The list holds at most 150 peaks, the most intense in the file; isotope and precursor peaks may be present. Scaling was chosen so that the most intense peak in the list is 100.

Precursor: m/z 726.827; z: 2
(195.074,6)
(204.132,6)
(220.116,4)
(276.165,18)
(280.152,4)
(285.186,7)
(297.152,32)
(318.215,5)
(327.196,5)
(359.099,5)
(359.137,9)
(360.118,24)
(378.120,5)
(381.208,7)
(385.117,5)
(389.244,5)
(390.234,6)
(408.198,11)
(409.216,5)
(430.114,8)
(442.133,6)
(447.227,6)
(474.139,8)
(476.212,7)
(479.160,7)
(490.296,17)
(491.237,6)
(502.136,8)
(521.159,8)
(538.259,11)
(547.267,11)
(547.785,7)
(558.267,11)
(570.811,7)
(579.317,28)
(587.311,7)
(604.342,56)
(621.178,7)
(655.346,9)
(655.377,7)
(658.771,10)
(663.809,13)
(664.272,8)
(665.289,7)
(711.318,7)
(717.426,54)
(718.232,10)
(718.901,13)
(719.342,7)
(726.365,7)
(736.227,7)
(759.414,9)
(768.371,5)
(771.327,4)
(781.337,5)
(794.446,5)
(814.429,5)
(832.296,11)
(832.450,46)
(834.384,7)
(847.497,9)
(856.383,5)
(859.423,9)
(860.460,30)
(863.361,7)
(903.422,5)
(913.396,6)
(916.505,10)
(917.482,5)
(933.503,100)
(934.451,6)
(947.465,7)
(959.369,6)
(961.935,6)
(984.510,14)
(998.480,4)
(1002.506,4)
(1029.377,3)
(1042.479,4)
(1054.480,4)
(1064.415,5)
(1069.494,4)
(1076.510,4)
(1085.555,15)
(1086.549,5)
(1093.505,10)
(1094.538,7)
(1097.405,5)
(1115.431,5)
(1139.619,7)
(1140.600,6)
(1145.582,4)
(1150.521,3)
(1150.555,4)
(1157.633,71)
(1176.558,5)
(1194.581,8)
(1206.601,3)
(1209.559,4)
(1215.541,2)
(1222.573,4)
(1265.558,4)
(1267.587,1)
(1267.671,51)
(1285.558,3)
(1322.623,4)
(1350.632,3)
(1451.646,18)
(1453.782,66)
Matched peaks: 276.165 [y2 +TR]; 389.244 [y3 +L]; 490.296 [y4 +T]; 604.342 [y5 +N]; 717.426 [y6 +I]; 832.450 [y7 +D]; 933.503 [y8 +T]; 547.267 [y9++ +C[Carbamidomethyl]]; 1194.581 [y10 +T]; 360.118 [b3 +[Gln->pyro-Glu]-QM[Oxidation]T]; 736.227 [b6 +C[Carbamidomethyl]TD]; 1064.415 [b9 +INT]; 587.311 [y5-NH3]; 814.429 [y7-H2O]; 1076.510 [y9-NH3]; 538.259 [y9-H2O++]; 1176.558 [y10-H2O]; 195.074 [b2-CH4SO]; 502.136 [b4-H2O]; 832.296 [b7-NH3]
Interpretation: [Gln->pyro-Glu]-QM[Oxidation]TC[Carbamidomethyl]TDINTLTR
Probability: 99%
Competing matches: none close
Calculated monoisotopic mass: 1451.6385 Da
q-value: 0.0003
Measured neutral mass: 1451.639 Da

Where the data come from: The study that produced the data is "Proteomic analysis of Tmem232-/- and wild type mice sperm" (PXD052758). The sample was obtained from Mus musculus. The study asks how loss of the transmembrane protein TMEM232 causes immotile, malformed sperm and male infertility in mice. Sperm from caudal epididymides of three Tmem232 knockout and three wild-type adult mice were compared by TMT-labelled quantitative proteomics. Sperm lysed in 8 M urea with protease inhibitors, sonicated, BCA-quantified, trypsin-digested, TMT-labelled; UPLC coupled to timsTOF Pro; MaxQuant search against UniProt mouse. Sample details: material: sperm from caudal epididymis; time: 8 weeks old; multiplexed genotypes: Tmem232 knockout and wild type. Protease for the digest: trypsin. Data acquired on timsTOF Pro. Peaks come from MaxQuant's processed lists, in which most multiply charged fragments are given as 1+.